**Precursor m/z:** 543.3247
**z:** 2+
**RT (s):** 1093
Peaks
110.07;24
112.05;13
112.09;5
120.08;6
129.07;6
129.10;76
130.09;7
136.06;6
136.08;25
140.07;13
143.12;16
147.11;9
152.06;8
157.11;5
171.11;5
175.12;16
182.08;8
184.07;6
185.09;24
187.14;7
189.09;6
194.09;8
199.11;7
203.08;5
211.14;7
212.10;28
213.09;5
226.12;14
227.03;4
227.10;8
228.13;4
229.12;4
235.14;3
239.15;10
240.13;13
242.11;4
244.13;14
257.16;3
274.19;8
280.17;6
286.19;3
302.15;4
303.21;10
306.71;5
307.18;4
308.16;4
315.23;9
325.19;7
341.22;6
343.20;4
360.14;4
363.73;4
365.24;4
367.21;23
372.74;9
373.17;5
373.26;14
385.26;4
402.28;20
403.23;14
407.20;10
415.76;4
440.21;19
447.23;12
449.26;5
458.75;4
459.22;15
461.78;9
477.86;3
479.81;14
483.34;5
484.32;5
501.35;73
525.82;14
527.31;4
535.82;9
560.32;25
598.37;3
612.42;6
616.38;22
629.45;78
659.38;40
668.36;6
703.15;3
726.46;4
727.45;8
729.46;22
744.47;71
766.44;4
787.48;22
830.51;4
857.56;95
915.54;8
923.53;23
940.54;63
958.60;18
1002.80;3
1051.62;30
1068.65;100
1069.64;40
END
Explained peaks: 112.09 -> immonium R-17; 143.12 -> a2; 157.11 -> y1-18; 171.11 -> b2; 175.12 -> y1; 447.23 -> y4; 449.26 -> y8-18^2; 560.32 -> y5; 659.38 -> y6; 787.48 -> y7; 915.54 -> y8
First choice: AVQKVIGTNR
Probability correct: 0.90
Calculated monoisotopic mass: 1084.6353 Da
Error: -0.4 ppm
Explained intensity: 11%
Cleavages seen: 6 of 9
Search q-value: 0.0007
Species: Homo sapiens
Measured neutral mass: 1084.635 Da
Another precursor seems to contribute: QTLDKVVRK (2+), giving 147.11 -> y1; 303.21 -> y2; 343.20 -> b3; 402.28 -> y3; 501.35 -> y4; 629.45 -> y5; 744.47 -> y6; 857.56 -> y7; 958.60 -> y8

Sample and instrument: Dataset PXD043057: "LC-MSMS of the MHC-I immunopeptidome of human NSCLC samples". The sample is from Homo sapiens. Conditions of this sample: material: lung tumor tissue; clinical group: non-small cell lung carcinoma; extract: MHC class I immunoprecipitation (W6/32), eluted peptides. Digestion enzyme: none used. Instrument | orbitrap.